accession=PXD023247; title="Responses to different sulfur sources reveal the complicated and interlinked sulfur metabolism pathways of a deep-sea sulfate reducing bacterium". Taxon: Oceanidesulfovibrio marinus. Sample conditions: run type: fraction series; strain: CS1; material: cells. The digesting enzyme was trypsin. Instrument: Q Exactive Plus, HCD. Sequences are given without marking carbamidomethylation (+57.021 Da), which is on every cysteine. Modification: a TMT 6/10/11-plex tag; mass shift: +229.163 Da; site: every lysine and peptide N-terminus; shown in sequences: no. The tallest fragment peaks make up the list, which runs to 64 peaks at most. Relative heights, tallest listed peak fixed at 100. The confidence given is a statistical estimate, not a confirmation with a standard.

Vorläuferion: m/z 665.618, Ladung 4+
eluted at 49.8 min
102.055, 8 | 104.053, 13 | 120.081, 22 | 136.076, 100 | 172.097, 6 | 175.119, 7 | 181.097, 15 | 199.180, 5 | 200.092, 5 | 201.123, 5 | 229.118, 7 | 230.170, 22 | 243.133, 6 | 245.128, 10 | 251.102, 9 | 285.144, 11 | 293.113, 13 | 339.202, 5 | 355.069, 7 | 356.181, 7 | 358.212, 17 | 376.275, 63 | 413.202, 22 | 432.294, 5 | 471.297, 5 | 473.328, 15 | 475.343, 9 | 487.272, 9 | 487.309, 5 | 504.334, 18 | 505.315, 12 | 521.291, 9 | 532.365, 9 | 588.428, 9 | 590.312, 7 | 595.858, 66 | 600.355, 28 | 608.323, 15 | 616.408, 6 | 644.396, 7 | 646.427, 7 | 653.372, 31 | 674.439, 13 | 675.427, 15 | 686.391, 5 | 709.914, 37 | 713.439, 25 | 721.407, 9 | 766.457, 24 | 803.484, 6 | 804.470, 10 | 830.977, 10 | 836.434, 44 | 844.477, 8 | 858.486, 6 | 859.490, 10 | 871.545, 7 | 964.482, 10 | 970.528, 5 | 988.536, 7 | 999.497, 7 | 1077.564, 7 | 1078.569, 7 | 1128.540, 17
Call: GYASLDYEIIDYRPADLVK
Assignment confidence: secure, 99%
Modifications: only the fixed ones
Theoretical neutral mass: 2658.4311 Da
Intensity explained: 55%
Bonds covered: 13 of 18
Taxon: Oceanidesulfovibrio marinus
Observed mass: 2658.443 Da
Residues the ladder does not order: G1-A3, Y12-R13, P14-D16
Peak identities:
ion	m/z
E immonium	102.055
Y immonium	136.076
internal SL	201.123
internal LD	229.118
tag ion	230.170
internal EI	243.133
internal YE	293.113
y1	376.275
y2	475.343
b3	521.291
y3	588.428
b4-H2O	590.312
y8²⁺	595.858
b4	608.323
y9²⁺	653.372
y10²⁺	709.914
b5	721.407
y11²⁺	766.457
y12²⁺	830.977
b6	836.434
y6	871.545
b7	999.497
b8	1128.540